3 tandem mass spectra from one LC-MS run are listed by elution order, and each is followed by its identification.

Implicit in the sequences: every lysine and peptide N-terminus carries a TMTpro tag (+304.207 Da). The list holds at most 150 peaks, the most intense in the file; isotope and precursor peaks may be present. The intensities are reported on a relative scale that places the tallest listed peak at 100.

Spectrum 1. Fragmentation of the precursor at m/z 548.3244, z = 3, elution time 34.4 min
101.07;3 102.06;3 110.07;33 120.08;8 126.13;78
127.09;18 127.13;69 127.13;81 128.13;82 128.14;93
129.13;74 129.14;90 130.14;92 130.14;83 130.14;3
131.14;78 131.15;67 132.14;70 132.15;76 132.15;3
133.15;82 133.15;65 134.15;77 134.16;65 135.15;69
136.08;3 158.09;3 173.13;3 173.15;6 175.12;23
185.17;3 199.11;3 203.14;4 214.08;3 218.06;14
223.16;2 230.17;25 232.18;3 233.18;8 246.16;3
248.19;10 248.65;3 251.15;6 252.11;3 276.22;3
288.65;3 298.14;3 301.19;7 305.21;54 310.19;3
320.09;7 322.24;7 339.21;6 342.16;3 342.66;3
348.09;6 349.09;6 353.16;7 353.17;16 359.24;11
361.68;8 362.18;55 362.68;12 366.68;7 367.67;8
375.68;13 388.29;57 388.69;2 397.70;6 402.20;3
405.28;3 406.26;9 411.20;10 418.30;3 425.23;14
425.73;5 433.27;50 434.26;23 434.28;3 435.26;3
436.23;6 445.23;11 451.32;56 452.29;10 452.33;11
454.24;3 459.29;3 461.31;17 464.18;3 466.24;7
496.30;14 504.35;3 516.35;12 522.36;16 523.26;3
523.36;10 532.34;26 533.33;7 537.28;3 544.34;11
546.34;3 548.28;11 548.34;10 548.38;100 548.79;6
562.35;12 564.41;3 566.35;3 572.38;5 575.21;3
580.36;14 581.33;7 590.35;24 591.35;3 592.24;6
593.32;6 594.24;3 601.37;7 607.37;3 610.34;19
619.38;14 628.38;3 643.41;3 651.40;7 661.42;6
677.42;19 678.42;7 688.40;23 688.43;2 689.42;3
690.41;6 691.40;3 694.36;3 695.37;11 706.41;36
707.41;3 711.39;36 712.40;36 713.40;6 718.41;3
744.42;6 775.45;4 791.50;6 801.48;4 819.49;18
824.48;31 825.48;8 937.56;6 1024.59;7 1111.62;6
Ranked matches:
  QVSSLLTNHLAR 99%
Neutral mass: 1641.951 Da; Order not fixed by the main ion series: none
Fragment ions:
101.07	Q immonium
110.07	H immonium
126.13	tag reporter
127.13	tag reporter
127.13	tag reporter
128.13	tag reporter
128.14	tag reporter
129.13	tag reporter
129.14	tag reporter
130.14	tag reporter
130.14	tag reporter
130.14	tag reporter
131.14	tag reporter
131.15	tag reporter
132.14	tag reporter
132.15	tag reporter
132.15	tag reporter
133.15	tag reporter
133.15	tag reporter
134.15	tag reporter
134.16	tag reporter
135.15	tag reporter
158.09	y1-NH3
175.12	y1
246.16	y2
248.65	y4^2+
305.21	whole tag
353.16	TNH internal
359.24	y3
405.28	a1
433.27	b1
434.28	b1 isotope
436.23	NHLA internal
466.24	LTNH internal
496.30	y4
504.35	a2
532.34	b2
593.32	y5-NH3
601.37	b3-H2O
610.34	y5
619.38	b3
688.40	b4-H2O
694.36	y6-NH3
706.41	b4
707.41	b4 isotope
711.39	y6
791.50	a5
801.48	b5-H2O
819.49	b5
824.48	y7
825.48	y7 isotope
937.56	y8
1024.59	y9
1111.62	y10

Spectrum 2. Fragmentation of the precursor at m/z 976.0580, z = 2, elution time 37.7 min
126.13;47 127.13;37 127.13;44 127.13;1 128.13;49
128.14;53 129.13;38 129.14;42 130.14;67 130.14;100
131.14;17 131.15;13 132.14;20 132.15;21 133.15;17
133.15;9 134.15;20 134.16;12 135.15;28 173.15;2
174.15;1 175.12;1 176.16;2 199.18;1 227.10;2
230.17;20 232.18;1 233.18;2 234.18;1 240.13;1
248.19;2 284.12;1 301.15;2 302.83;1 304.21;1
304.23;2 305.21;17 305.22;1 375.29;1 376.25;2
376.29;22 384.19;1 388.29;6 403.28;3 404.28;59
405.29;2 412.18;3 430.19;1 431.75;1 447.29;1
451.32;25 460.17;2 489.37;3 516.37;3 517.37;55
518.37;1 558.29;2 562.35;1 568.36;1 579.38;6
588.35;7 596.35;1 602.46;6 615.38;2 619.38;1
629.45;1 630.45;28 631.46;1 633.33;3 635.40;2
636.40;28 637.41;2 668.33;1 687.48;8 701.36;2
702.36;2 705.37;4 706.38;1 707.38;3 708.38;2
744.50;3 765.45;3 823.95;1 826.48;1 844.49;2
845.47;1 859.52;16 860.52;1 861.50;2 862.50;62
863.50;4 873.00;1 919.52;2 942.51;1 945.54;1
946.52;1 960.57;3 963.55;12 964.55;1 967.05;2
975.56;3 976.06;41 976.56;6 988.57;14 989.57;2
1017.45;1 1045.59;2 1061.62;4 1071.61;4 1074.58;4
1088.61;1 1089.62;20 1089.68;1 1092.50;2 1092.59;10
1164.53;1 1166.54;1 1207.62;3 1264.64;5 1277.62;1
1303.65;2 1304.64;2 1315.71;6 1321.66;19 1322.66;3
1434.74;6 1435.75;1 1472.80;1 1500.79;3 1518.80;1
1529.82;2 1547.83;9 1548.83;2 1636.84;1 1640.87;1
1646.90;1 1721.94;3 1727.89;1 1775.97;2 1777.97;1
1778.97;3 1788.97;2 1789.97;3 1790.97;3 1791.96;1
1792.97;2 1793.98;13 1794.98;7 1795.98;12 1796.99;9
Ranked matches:
  VLIGGDETPEGQK 99%
Neutral mass: 1950.101 Da; Order not fixed by the main ion series: none
Fragment ions:
126.13	tag reporter
127.13	tag reporter
127.13	tag reporter
127.13	tag reporter
128.13	tag reporter
128.14	tag reporter
129.13	tag reporter
129.14	tag reporter
130.14	tag reporter
130.14	tag reporter
131.14	tag reporter
131.15	tag reporter
132.14	tag reporter
132.15	tag reporter
133.15	tag reporter
133.15	tag reporter
134.15	tag reporter
134.16	tag reporter
135.15	tag reporter
227.10	PE internal
284.12	PEG internal
305.21	whole tag
376.29	a1
404.28	b1
405.29	b1 isotope
412.18	PEGQ internal
451.32	y1
489.37	a2
517.37	b2
518.37	b2 isotope
562.35	y2-NH3
579.38	y2
602.46	a3
619.38	y3-NH3
630.45	b3
631.46	b3 isotope
636.40	y3
637.41	y3 isotope
687.48	b4
744.50	b5
765.45	y4
844.49	y5-H2O
845.47	y5-NH3
859.52	b6
860.52	b6 isotope
862.50	y5
863.50	y5 isotope
945.54	y6-H2O
946.52	y6-NH3
960.57	a7
963.55	y6
964.55	y6 isotope
967.05	parent-H2O^2+
976.06	parent^2+
976.56	parent^2+ isotope
988.57	b7
989.57	b7 isotope
1061.62	a8
1071.61	b8-H2O
1074.58	y7-H2O
1089.62	b8
1092.59	y7
1207.62	y8
1264.64	y9
1303.65	y10-H2O
1315.71	b10
1321.66	y10
1322.66	y10 isotope
1434.74	y11
1435.75	y11 isotope
1472.80	a12
1500.79	b12
1529.82	y12-H2O
1547.83	y12
1548.83	y12 isotope

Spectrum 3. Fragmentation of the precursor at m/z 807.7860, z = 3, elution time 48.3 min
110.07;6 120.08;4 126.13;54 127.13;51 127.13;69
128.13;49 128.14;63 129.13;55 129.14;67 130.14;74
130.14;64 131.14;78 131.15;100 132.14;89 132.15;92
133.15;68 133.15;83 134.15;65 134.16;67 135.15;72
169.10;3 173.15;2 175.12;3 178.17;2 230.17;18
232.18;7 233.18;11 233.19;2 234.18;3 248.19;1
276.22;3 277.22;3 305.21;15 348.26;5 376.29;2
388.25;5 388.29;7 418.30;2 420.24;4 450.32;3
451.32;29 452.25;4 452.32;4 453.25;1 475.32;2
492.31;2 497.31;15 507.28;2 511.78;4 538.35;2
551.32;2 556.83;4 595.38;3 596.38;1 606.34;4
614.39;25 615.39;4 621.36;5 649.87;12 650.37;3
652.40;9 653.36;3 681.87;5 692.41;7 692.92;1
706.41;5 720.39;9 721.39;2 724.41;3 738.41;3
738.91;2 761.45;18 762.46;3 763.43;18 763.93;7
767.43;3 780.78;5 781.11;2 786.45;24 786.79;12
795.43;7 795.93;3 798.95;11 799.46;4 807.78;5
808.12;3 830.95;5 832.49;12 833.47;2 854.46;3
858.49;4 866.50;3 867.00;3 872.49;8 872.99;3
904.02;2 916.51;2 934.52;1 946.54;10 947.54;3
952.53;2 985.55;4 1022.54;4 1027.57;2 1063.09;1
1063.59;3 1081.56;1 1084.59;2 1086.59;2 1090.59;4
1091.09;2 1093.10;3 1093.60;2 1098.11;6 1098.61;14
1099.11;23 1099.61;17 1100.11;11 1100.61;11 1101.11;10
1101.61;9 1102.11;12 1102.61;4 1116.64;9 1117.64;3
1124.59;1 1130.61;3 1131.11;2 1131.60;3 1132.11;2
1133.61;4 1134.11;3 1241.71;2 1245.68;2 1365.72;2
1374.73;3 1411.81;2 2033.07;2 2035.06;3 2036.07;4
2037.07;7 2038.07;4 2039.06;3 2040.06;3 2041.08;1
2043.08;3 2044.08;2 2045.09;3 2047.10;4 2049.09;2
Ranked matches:
  M[Oxidation]YKEEGLNAFYK 99%
Neutral mass: 2420.336 Da; Order not fixed by the main ion series: none
Fragment ions:
120.08	F immonium
126.13	tag reporter
127.13	tag reporter
127.13	tag reporter
128.13	tag reporter
128.14	tag reporter
129.13	tag reporter
129.14	tag reporter
130.14	tag reporter
130.14	tag reporter
131.14	tag reporter
131.15	tag reporter
132.14	tag reporter
132.15	tag reporter
133.15	tag reporter
133.15	tag reporter
134.15	tag reporter
134.16	tag reporter
135.15	tag reporter
305.21	whole tag
451.32	y1
452.25	b1
452.32	y1 isotope
551.32	b2-CH4SO
596.38	y2-H2O
614.39	y2
615.39	y2 isotope
653.36	b5^2+
681.87	b6^2+
738.41	b7^2+
738.91	b7^2+ isotope
761.45	y3
762.46	y3 isotope
786.45	parent-CH4SO^3+
786.79	parent-CH4SO^3+ isotope
795.43	b8^2+
795.93	b8^2+ isotope
807.78	parent^3+
808.12	parent^3+ isotope
830.95	b9^2+
832.49	y4
854.46	YKEE internal
904.02	y10^2+
946.54	y5
947.54	y5 isotope
985.55	y11^2+
1116.64	y7
1117.64	y7 isotope
1241.71	b5-CH4SO
1245.68	y8
1374.73	y9
1411.81	b7-CH4SO

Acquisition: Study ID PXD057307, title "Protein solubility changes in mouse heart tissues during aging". The sample derives from Mus musculus. Experimental condition: material: heart tissue; fraction: 31. The sample was digested using trypsin. Measured on Q Exactive HF (HCD).